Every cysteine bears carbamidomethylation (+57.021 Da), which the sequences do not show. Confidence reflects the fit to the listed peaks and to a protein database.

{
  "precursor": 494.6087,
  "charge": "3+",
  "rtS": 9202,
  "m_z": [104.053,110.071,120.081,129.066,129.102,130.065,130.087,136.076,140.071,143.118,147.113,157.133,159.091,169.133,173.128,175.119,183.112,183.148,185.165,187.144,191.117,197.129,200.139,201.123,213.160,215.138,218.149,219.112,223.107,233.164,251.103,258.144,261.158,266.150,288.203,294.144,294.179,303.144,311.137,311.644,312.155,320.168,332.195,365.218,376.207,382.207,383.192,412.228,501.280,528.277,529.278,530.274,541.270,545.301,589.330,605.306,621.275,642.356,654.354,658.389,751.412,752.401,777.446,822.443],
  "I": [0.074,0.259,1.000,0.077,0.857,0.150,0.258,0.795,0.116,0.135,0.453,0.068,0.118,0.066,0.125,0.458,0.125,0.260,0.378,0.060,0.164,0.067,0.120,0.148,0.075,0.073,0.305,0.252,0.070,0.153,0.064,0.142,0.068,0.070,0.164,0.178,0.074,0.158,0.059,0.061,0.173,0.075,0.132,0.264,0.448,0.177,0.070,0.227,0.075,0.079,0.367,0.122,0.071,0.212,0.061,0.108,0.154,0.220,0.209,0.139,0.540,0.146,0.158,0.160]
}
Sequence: QTVAFIAPLEHQK
Estimated confidence: 0.99
Modifications: none | Chemical formula: C68H108N18O19 | Error: +0.3 ppm | Matched intensity: 46% | Bond coverage: 6 of 12 | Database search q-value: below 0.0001 | Protein match: GyrI-like small molecule binding domain-containing protein (TRIADDRAFT_53491, B3RPD1) | Protein positions: 177-189 | Measured neutral mass: 1480.804 Da
Fragment ions:
* 110.07 = imm H
* 120.08 = imm F
* 129.10 = y1-H2O
* 130.09 = y1-NH3
* 147.11 = y1
* 258.14 = y2-NH3
* 312.16 = b3-NH3
* 332.20 = AFI internal
* 376.21 = y6(2+)
* 382.21 = b4-H2O
* 383.19 = b4-NH3
* 412.23 = y3
* 529.28 = b5-H2O
* 541.27 = y4
* 605.31 = PLEHQ internal
* 642.36 = b6-H2O
* 654.35 = y5
* 751.41 = y6
* 822.44 = y7

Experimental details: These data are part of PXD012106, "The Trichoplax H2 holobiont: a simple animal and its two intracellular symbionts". The biological source of the sample is Trichoplax sp. H2. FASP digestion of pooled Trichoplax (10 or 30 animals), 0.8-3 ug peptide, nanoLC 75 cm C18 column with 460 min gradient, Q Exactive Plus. Conditions of this sample: material: whole animals. Digestion protease: trypsin. The data were collected using HCD fragmentation.